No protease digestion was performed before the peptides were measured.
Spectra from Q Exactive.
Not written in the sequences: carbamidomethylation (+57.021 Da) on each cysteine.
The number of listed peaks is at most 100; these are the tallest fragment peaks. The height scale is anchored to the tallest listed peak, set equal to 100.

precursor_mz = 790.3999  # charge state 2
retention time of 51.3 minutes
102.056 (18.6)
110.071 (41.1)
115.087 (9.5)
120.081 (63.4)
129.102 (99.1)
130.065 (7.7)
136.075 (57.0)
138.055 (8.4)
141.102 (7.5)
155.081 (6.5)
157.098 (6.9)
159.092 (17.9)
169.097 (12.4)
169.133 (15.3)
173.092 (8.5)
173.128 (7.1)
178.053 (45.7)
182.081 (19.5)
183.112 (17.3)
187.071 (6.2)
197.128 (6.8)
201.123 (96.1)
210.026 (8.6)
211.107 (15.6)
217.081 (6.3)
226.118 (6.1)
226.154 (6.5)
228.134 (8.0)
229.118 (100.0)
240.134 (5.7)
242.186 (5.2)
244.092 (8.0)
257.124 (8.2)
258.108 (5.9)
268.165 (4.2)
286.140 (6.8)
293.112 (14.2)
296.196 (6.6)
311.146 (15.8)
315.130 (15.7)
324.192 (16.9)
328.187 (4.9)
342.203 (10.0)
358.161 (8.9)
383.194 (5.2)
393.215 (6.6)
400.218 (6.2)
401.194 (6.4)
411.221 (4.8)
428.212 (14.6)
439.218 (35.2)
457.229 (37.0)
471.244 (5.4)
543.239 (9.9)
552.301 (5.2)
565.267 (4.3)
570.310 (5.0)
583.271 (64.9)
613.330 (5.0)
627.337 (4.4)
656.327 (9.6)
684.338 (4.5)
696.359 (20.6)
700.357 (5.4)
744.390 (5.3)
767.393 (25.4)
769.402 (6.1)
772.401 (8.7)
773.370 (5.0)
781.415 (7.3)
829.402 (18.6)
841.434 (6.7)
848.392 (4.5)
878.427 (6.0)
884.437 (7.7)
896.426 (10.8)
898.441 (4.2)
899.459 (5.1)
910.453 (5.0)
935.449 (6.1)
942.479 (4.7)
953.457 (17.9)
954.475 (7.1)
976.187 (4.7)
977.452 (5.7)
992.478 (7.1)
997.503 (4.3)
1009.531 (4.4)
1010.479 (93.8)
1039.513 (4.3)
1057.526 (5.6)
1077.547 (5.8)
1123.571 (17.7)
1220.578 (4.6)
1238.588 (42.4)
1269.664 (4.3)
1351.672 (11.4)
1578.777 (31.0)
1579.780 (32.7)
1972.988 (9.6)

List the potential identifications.
1. EVIDLGGEAIKGSEY (very high)

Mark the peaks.
- a1, 102.06
- immonium Y, 136.08
- y1, 182.08
- internal-GE, 187.07
- a2, 201.12
- b2-H2O, 211.11
- internal-SE, 217.08
- internal-LGG, 228.13
- b2, 229.12
- internal-IK, 242.19
- internal-GGE, 244.09
- internal-GEA, 258.11
- internal-DLG, 286.14
- y2-H2O, 293.11
- internal-GGEA, 315.13
- b3-H2O, 324.19
- internal-VID, 328.19
- b3, 342.20
- b4-H2O, 439.22
- b4, 457.23
- b5-H2O, 552.30
- y5-H2O, 565.27
- b5, 570.31
- y5, 583.27
- b6, 627.34
- y6, 696.36
- y7, 767.39
- y8-H2O, 878.43
- b9, 884.44
- y9-H2O, 935.45
- y9, 953.46
- y10, 1010.48
- y11, 1123.57
- y12-H2O, 1220.58
- y12, 1238.59
- b13, 1269.66
- y13, 1351.67
- precursor, 1579.78

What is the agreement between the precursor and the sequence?
Theory gives m/z 790.3961; the error is then +4.8 ppm.